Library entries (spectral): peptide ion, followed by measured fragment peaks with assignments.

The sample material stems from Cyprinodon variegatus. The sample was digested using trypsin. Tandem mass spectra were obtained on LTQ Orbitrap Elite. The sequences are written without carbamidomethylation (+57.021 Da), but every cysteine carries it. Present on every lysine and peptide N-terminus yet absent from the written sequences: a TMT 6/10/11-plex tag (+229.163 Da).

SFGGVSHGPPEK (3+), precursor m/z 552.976
  1516.415=15
  1450.805=18
  1433.487=18
  958.494=33 b(8)
  950.563=17
  948.505=24
  901.472=49 b(7)
  873.474=102 a(7)
  855.465=56
  764.414=626 b(6)
  763.415=24
  756.446=310 y(5)
  755.442=14
  746.403=200 b(6)-H2O
  736.419=168 a(6)
  734.400=20
  730.415=15
  720.425=67
  699.424=397 y(4)
  677.382=493 b(5)
  676.386=22
  649.387=391 a(5)
  602.371=983 y(3)
  601.367=27
  584.360=23 y(3)-H2O
  578.314=560 b(4)
  577.310=21
  550.318=65 a(4)
  544.308=25
  543.300=14
  521.292=110 b(3)
  505.318=137 y(2)
  487.306=24 y(2)-H2O
  464.271=58 b(2)
  447.255=19 y(6)²⁺
  436.276=23 a(2)
  429.089=71
  377.240=16
  376.276=271 y(1)
  342.167=19
  317.202=96 b(1)
  289.207=35 a(1)
  282.120=17 SHG internal
  261.269=130
  257.268=224
  257.255=156
  255.261=454
  255.249=526
  251.248=399
  248.181=24
  246.099=16
  230.170=357 tag ion
  225.098=41 SH internal
  223.083=18
  218.642=15
  199.108=21
  197.103=83 SH-CO internal
  195.088=81 HG internal
  186.153=24
  179.093=27
  173.150=27
  167.093=35 HG-CO internal
  155.082=60 GP internal
  110.071=999 H immonium
P(correct): 99%

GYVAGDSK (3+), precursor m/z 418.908
  1143.276=40
  1015.505=34
  964.419=30
  954.209=33
  917.109=39
  912.651=31
  863.790=30
  800.983=33
  635.357=164 y(4)
  620.360=114 b(4)
  617.347=205 y(4)-H2O
  586.369=28
  578.336=89 y(3)
  560.325=103 y(3)-H2O
  550.790=39
  549.568=33
  549.323=466 b(3)
  548.322=40
  536.810=40
  521.328=249 a(3)
  513.333=225
  473.293=82
  463.307=230 y(2)
  450.255=999 b(2)
  446.301=45
  445.783=55
  444.594=266
  429.088=167
  422.260=596 a(2)
  391.222=33
  390.237=101
  376.276=252 y(1)
  372.166=30
  354.156=36
  342.233=31
  326.160=40
  287.192=581 b(1)
  280.665=43 y(3)-H2O²⁺
  273.175=46
  261.269=214
  259.196=61 a(1)
  257.662=62
  257.268=169
  257.255=195
  255.261=315
  255.249=525
  253.242=343
  251.248=376
  248.181=142
  237.150=68
  235.082=49
  230.170=476 tag ion
  225.098=31
  223.153=77 y(2)-H2O²⁺
  197.129=36
  190.061=29
  186.153=45
  175.119=87
  173.149=35
  157.125=40
  136.076=39 Y immonium
  120.081=189
  110.071=238
  101.070=40
P(correct): 99%